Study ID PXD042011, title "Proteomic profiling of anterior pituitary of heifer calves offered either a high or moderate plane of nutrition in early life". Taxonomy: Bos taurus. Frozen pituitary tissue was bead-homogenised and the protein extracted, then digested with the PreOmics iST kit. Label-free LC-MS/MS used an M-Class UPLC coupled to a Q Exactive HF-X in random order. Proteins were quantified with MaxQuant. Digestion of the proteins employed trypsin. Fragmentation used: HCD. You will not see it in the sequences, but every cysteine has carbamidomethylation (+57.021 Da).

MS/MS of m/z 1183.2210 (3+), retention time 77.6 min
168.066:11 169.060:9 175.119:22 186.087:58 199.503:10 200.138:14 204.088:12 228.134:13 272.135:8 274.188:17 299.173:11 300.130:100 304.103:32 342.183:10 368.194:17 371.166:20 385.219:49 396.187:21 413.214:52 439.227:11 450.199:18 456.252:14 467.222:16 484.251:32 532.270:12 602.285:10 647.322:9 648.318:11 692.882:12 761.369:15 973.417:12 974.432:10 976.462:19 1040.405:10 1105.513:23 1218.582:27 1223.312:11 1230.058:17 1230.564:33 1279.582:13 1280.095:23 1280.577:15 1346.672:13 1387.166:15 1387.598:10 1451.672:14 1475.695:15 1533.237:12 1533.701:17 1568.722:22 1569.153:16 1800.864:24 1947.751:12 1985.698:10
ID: ANNIAYEDVVGGEDWNPVEEKIESQTQEEVR (confident, 99%)
Theoretical neutral mass: 3546.6387 Da
Precursor mass error: +0.7 ppm
Explained intensity: 65%
Organism: Bos taurus
Annotation: 169.060 is b2-NH3, 175.119 is y1, 186.087 is b2, 200.138 is internal NI-CO, 228.134 is internal NI, 272.135 is a3, 274.188 is y2, 299.173 is internal NIA, 300.130 is b3, 385.219 is y3-H2O, 396.187 is b4-NH3, 413.214 is b4, 456.252 is a5, 467.222 is b5-NH3, 484.251 is b5, 532.270 is y4, 647.322 is b6, 761.369 is y6, 973.417 is b9-NH3, 976.462 is y8, 1105.513 is y9, 1218.582 is y10, 1230.058 is y21 2+, 1230.564 is y21 2+ M+1, 1279.582 is y22 2+, 1280.095 is y22 2+ M+1, 1346.672 is y11, 1800.864 is y15